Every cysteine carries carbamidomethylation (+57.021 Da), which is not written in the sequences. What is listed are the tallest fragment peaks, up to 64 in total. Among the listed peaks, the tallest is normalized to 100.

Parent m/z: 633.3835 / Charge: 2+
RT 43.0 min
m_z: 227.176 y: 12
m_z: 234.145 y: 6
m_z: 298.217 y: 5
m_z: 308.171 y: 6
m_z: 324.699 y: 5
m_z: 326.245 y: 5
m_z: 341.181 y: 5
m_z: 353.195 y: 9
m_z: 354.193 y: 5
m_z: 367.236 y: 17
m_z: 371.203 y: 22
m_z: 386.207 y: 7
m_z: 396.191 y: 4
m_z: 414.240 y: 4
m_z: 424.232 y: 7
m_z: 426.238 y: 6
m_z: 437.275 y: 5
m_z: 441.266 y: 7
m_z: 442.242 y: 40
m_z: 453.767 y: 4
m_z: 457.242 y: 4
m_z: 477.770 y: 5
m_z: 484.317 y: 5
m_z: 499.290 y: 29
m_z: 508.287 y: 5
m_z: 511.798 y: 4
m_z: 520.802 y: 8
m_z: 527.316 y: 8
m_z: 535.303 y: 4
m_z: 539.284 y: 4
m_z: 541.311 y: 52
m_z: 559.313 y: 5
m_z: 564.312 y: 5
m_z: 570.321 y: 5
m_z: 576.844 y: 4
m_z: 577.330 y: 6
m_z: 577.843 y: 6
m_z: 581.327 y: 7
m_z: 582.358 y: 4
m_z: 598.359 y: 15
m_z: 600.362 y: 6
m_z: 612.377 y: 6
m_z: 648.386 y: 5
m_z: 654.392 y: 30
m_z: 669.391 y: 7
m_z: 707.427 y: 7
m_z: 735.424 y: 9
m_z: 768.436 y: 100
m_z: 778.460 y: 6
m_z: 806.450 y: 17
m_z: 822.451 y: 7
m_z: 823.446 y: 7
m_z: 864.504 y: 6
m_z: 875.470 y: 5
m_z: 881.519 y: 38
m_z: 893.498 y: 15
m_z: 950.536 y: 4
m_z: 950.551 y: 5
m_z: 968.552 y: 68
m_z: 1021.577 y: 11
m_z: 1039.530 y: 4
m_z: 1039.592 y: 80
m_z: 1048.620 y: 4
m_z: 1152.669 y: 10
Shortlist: {"LLASLNLVAHSK": 0.99}
Mods: none
Theoretical neutral mass: 1264.7503 Da
Error: +1.7 ppm
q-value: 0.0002
Observed mass: 1264.752 Da
Residues the ladder does not order: S11-K12
Assigned peaks: 227.176 [b2]; 234.145 [y2]; 298.217 [b3]; 308.171 [internal VAH]; 353.195 [y3-18]; 367.236 [b4-18]; 371.203 [y3]; 386.207 [internal ASLN]; 424.232 [y4-18]; 441.266 [y8^2+]; 442.242 [y4]; 541.311 [y5]; 576.844 [y11^2+]; 612.377 [b6]; 654.392 [y6]; 768.436 [y7]; 864.504 [y8-17]; 881.519 [y8]; 950.536 [y9-18]; 968.552 [y9]; 1021.577 [y10-18]; 1039.592 [y10]; 1152.669 [y11]

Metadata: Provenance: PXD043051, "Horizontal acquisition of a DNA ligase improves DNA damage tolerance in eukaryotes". In terms of species, the sample is from Adineta vaga. Digestion was done with trypsin. MS used: timsTOF Pro.